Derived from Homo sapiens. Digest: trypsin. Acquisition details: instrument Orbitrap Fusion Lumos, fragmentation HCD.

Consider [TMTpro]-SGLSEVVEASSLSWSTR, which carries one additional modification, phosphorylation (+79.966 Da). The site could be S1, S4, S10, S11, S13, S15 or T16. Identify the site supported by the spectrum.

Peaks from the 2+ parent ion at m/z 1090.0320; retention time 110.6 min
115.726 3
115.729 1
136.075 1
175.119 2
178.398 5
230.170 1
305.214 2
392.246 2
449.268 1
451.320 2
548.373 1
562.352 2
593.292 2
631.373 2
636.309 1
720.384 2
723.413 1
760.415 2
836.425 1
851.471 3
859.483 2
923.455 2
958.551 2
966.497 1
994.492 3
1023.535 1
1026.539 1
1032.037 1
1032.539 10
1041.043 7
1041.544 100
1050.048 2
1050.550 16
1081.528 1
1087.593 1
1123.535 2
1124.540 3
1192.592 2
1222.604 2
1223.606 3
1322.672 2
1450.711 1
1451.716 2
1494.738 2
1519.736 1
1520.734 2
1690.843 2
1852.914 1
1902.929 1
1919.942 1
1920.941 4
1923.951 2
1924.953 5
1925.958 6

The modification is on S4: [TMTpro]-SGLS[Phospho]EVVEASSLSWSTR. Placement on S4 fits b1 at 392.246, b2 at 449.268 and b3 at 562.352; placement on S1 does not. The fragment evidence, y9 at 994.492, y10 at 1123.535 and y11 at 1222.604, agrees with S4 but not with S10. On the basis of y9 at 994.492, y10 at 1123.535 and y11 at 1222.604, the site that fits is S4, not S11.

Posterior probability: 99%
Annotation:
175.119  y1
305.214  cleaved tag
392.246  b1
449.268  b2
562.352  b3
631.373  b4-H3PO4
636.309  y5
760.415  b5-H3PO4
836.425  y7
859.483  b6-H3PO4
923.455  y8
958.551  b7-H3PO4
994.492  y9
1041.043  prec-H3PO4 2+
1081.528  prec-NH3 2+
1087.593  b8-H3PO4
1123.535  y10
1124.540  y10 iso1
1222.604  y11
1450.711  y13
1519.736  y14-H3PO4